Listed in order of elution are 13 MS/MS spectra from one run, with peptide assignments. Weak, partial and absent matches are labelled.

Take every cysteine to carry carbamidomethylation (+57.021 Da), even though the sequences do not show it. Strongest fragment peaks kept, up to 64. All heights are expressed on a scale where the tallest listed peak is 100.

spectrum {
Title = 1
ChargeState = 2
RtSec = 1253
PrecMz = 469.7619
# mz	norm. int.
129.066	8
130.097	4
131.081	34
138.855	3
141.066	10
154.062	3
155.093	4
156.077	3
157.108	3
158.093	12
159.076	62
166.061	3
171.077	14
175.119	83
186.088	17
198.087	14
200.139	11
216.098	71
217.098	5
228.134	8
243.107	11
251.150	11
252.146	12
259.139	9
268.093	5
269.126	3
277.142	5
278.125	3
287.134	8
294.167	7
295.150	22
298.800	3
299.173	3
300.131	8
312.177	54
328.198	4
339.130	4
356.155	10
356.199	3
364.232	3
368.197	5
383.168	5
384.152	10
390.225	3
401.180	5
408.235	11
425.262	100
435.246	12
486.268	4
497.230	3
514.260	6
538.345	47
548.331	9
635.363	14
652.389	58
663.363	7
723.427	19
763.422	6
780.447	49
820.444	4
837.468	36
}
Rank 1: no reliable match
Observed mass: 937.509 Da

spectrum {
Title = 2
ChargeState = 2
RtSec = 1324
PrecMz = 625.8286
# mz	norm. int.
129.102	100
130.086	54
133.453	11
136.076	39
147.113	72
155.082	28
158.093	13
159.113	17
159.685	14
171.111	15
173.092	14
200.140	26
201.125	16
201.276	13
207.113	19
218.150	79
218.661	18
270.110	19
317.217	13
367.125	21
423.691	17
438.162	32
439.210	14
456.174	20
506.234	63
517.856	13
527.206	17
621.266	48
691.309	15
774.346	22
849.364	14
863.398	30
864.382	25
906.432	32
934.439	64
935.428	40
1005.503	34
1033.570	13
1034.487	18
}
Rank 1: unknown
Observed mass: 1249.643 Da

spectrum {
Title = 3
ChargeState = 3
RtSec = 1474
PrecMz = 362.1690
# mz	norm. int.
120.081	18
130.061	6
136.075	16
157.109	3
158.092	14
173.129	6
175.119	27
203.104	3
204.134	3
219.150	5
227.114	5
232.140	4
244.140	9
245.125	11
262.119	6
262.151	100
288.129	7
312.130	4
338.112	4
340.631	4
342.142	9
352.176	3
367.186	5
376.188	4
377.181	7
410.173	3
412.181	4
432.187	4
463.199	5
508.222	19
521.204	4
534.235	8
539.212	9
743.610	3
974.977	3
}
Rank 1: MPYGLTCSR, probability 0.45
Observed mass: 1083.485 Da
Assignments:
| m/z | ion |
|---|---|
| 136.075 | imm Y |
| 157.109 | y1-H2O |
| 158.092 | y1-NH3 |
| 175.119 | y1 |
| 244.140 | y2-H2O |
| 245.125 | y2-NH3 |
| 262.119 | y4++ |
| 262.151 | y2 |

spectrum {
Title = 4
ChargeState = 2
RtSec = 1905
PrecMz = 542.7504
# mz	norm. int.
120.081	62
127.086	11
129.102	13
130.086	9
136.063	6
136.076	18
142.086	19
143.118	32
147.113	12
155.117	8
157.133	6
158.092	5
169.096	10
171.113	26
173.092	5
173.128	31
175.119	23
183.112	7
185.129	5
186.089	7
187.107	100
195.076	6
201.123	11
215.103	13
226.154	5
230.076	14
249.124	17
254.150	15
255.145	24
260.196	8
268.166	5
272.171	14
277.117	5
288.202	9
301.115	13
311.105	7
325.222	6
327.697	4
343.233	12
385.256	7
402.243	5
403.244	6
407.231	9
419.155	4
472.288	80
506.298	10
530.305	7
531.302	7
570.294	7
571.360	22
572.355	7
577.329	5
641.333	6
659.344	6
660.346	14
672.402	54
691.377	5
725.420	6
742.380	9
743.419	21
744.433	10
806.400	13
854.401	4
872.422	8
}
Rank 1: DVDNAYM[Oxidation]IK, probability 0.85
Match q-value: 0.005
Organism: Homo sapiens
Observed mass: 1083.486 Da
Assignments:
| m/z | ion |
|---|---|
| 129.102 | y1-H2O |
| 130.086 | y1-NH3 |
| 136.076 | imm Y |
| 147.113 | y1 |
| 187.107 | a2 |
| 215.103 | b2 |
| 260.196 | y2 |
| 343.233 | y3-CH4SO |
| 407.231 | y3 |
| 506.298 | y4-CH4SO |
| 570.294 | y4 |
| 577.329 | y5-CH4SO |
| 641.333 | y5 |
| 691.377 | y6-CH4SO |
| 806.400 | y7-CH4SO |

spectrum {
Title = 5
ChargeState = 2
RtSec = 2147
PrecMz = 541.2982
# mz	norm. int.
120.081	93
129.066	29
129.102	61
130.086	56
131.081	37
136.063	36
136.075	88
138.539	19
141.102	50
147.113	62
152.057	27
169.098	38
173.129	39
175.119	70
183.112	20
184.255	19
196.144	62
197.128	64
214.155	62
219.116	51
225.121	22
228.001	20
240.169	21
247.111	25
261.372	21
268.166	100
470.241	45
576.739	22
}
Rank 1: none found
Observed mass: 1080.582 Da

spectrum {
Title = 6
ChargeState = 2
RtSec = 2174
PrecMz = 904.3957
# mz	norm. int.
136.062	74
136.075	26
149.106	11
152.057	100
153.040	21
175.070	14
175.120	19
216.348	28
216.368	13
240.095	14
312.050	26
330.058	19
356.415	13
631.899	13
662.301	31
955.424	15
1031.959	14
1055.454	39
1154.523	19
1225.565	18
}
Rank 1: SSTSGYAVTYEGNVCGR, probability 0.90
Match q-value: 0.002
Organism: Planoprotostelium fungivorum
Observed mass: 1806.777 Da
Assignments:
| m/z | ion |
|---|---|
| 136.075 | imm Y |
| 175.070 | b2 |
| 175.120 | y1 |
| 662.301 | y6 |
| 1055.454 | y9 |
| 1154.523 | y10 |
| 1225.565 | y11 |

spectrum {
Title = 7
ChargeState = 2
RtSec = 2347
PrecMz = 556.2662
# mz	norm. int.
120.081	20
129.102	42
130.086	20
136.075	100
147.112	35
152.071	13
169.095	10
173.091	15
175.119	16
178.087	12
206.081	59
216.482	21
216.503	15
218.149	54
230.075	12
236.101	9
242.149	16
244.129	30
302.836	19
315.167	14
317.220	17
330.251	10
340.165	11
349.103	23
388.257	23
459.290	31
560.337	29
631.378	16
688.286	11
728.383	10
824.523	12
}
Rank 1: unidentified
Observed mass: 1110.518 Da

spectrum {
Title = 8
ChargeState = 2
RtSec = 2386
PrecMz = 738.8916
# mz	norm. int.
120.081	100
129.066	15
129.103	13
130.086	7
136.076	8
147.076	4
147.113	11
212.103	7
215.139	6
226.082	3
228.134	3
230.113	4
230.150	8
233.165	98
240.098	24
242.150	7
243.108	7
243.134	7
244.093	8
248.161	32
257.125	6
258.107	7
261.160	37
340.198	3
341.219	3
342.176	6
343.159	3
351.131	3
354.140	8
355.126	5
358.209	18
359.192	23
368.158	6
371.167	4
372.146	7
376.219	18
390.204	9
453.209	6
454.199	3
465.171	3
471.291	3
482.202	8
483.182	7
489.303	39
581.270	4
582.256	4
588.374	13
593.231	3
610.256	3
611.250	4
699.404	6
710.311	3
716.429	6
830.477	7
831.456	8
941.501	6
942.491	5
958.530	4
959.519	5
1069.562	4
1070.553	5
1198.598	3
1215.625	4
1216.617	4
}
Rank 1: FLEQQNQVLQTK isolated at M+1, probability 0.90
Observed mass: 1475.769 Da (M+1 peak)
Assignments:
| m/z | ion |
|---|---|
| 120.081 | imm F |
| 129.103 | y1-H2O |
| 130.086 | y1-NH3 |
| 147.113 | y1 |
| 212.103 | internal QT-H2O |
| 215.139 | internal LE-CO |
| 228.134 | internal QV |
| 230.113 | internal QT |
| 230.150 | y2-H2O |
| 233.165 | a2 |
| 240.098 | internal EQ-H2O |
| 242.150 | internal LQ |
| 243.108 | internal QN |
| 243.134 | internal LE |
| 248.161 | y2 |
| 257.125 | internal QQ |
| 258.107 | internal EQ |
| 261.160 | b2 |
| 341.219 | internal QVL |
| 342.176 | internal NQV |
| 358.209 | y3-H2O |
| 359.192 | y3-NH3 |
| 371.167 | internal QQN |
| 376.219 | y3 |
| 390.204 | b3 |
| 471.291 | y4-H2O |
| 489.303 | y4 |
| 588.374 | y5 |
| 699.404 | y6-NH3 |
| 716.429 | y6 |
| 830.477 | y7 |
| 941.501 | y8-NH3 |
| 958.530 | y8 |
| 1069.562 | y9-NH3 |
| 1198.598 | y10-NH3 |
| 1215.625 | y10 |

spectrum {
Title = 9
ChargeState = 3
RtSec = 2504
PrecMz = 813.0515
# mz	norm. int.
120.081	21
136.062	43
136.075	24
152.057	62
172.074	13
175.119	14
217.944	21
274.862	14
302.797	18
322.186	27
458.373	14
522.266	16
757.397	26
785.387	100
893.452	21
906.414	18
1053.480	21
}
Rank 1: RGVTAEGNPPYNQCGSVQAEFR, probability 0.90
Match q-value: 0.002
Organism: Planoprotostelium fungivorum
Observed mass: 2436.133 Da
Assignments:
| m/z | ion |
|---|---|
| 120.081 | imm F |
| 136.075 | imm Y |
| 175.119 | y1 |
| 322.186 | y2 |
| 522.266 | y4 |
| 757.397 | a8 |
| 785.387 | b8 |
| 893.452 | y8 |
| 1053.480 | y9 |

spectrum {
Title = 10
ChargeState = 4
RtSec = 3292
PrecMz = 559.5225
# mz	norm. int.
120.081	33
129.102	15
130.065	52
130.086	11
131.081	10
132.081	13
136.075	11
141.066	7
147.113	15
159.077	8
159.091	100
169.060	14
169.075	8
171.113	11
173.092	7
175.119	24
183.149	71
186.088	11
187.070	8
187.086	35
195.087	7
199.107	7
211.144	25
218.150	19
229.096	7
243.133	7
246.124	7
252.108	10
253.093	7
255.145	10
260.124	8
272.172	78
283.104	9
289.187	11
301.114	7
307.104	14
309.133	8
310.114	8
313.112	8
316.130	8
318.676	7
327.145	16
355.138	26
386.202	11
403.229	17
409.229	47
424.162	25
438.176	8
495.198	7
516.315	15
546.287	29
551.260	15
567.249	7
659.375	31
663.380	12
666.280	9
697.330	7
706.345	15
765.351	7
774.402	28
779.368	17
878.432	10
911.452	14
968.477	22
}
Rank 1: unassigned
Observed mass: 2234.061 Da

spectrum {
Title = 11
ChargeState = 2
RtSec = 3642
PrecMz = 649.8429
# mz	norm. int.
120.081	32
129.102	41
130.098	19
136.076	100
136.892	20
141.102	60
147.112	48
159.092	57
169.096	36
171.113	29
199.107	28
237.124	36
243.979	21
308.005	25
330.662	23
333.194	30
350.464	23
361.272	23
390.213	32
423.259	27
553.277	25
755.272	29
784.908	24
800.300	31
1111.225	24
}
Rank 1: APTYSILYGWK, probability 0.85
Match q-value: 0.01
Observed mass: 1297.671 Da
Assignments:
| m/z | ion |
|---|---|
| 129.102 | y1-H2O |
| 136.076 | imm Y |
| 141.102 | a2 |
| 147.112 | y1 |
| 159.092 | imm W |
| 169.096 | b2 |
| 171.113 | internal PT-CO |
| 199.107 | internal PT |
| 333.194 | y2 |
| 390.213 | y3 |
| 553.277 | y4 |

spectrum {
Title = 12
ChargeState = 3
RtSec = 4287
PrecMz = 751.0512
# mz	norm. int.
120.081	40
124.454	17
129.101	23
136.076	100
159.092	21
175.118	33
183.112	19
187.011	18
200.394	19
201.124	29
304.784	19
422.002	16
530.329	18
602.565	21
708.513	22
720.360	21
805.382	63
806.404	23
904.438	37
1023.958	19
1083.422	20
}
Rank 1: not identified
Observed mass: 2250.132 Da

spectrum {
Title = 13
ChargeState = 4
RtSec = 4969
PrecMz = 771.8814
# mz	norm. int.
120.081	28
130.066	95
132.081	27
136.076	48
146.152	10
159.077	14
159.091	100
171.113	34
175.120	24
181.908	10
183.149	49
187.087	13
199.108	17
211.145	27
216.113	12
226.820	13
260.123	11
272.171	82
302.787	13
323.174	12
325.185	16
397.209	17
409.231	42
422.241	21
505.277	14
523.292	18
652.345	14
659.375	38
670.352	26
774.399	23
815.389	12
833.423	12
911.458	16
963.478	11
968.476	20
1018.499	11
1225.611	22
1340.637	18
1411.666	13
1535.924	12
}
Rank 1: no reliable match
Observed mass: 3083.496 Da

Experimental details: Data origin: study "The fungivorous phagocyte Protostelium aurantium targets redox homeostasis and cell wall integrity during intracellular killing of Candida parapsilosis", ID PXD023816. Species in the dataset: Lodderomyces parapsilosis and Planoprotostelium fungivorum. Experimental condition: material: amoeba trophozoite cytoplasmic granules; medium: 2 mM phosphate buffer with Candida parapsilosis as food; extract: 2% acetic acid extract of membrane pellet, 10 kDa concentrated. Digestion enzyme: trypsin. The mass spectrometer was Q Exactive HF.